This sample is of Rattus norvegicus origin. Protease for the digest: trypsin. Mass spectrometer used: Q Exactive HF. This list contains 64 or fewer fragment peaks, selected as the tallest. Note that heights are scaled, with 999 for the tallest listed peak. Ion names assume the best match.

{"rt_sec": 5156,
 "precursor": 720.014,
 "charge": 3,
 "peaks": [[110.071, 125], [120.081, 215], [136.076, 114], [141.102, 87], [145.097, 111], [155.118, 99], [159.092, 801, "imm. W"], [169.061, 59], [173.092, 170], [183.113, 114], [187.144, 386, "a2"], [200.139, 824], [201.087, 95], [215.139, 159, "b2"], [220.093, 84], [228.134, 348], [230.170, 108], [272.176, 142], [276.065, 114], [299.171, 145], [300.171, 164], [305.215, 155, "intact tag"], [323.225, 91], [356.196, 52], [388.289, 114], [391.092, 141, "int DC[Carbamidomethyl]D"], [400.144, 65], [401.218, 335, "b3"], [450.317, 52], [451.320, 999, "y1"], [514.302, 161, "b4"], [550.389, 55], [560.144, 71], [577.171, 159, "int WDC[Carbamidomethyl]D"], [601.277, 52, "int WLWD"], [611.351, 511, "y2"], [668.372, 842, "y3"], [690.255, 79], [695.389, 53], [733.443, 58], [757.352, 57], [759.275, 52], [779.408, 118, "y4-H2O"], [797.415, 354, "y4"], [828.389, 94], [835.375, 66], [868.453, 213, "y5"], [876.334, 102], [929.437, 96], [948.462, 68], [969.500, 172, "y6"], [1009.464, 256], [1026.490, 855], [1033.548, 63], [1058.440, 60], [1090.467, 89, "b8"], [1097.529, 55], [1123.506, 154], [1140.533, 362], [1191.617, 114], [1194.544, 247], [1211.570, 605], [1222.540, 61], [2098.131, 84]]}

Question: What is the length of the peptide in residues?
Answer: Number of residues: 15.

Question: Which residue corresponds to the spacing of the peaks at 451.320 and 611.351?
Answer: It works out to 160.031, which fits cysteine (C) with carbamidomethylation (residue mass 160.031).

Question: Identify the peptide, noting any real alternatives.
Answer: TLWLWDC[Carbamidomethyl]DVTAEGC[Carbamidomethyl]K[TMTpro] (99%)

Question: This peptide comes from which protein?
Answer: Ribonuclease inhibitor (Rnh1, P29315), residues 255 to 269.

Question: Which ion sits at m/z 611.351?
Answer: m/z 611.351: y2, the last 2 residues (CK), charge 1+.

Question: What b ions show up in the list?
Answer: b2, b3, b4 and b8.

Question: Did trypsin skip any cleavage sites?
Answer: Count: 0.